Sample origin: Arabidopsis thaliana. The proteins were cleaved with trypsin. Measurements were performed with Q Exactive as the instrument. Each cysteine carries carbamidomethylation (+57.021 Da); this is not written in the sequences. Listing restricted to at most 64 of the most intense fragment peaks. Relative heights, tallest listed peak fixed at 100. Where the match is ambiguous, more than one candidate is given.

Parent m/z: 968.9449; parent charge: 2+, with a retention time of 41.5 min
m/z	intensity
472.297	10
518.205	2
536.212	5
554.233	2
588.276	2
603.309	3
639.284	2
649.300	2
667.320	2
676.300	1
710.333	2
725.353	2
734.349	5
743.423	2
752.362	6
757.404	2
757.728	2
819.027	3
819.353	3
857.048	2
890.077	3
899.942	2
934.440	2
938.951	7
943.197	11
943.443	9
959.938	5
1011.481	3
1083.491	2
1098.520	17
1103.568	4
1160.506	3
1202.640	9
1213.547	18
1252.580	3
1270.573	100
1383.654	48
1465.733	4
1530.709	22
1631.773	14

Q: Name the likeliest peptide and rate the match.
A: M(+15.99)ASTFIGN(+0.98)STSIQEMFR
P(correct): 99%

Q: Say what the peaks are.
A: b5-18 536.212; b5 554.233; b6-64 603.309; b6-18 649.300; b6 667.320; y5 710.333; prec-18(2+) 959.938; y8 1011.481; y9 1098.520; y10 1213.547; y11-18 1252.580; y11 1270.573; y12 1383.654; y13 1530.709; y14 1631.773

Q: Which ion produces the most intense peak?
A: The signal at m/z 1270.573 corresponds to y11, namely the last 11 residues (GNSTSIQEMFR), charge 1+.